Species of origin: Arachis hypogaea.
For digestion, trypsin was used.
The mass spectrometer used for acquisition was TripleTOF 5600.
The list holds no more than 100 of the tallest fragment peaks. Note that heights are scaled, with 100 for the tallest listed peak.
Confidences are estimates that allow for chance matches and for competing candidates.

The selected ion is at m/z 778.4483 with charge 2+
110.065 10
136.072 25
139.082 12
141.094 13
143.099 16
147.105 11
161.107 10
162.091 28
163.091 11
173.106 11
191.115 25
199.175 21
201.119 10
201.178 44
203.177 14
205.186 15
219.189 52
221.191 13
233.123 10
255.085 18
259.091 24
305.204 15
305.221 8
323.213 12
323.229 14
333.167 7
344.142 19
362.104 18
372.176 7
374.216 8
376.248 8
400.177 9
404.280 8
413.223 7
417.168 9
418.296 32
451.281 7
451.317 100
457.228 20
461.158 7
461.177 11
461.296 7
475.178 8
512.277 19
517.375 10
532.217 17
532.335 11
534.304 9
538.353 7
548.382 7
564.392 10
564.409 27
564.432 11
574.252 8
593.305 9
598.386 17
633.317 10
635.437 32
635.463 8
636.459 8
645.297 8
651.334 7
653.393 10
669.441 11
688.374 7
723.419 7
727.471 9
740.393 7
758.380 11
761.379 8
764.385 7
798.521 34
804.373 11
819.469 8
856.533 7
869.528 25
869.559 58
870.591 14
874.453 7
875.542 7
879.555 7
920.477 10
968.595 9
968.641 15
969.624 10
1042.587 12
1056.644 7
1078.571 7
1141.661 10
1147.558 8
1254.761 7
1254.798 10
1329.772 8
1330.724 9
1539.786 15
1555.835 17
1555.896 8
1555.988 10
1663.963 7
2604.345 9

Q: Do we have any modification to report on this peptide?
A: Yes. Reportable: an iTRAQ 8-plex tag on K11.

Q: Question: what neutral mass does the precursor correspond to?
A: First m/z − 1.00728, then × 2: 1554.882 Da.

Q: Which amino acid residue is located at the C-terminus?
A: The residue is lysine (K).

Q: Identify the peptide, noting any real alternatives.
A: LIDDMVAYALK[iTRAQ8plex] 0.99

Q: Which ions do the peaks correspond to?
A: 451.317 is y1 | 635.437 is y3 | 564.409 is y2 | 869.528 is y5 | 457.228 is b4 | 758.380 is b7 | 968.595 is y6

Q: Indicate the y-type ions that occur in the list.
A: y1, y2, y3, y5 and y6.

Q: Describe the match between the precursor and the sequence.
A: The theoretical m/z is 778.4390, which gives an error of +12.0 ppm.

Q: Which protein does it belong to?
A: Isocitrate dehydrogenase [NADP] (Ahy_B05g074517, A0A444YZ62), residues 322 to 332 (not unique: other genes encoding it, 6).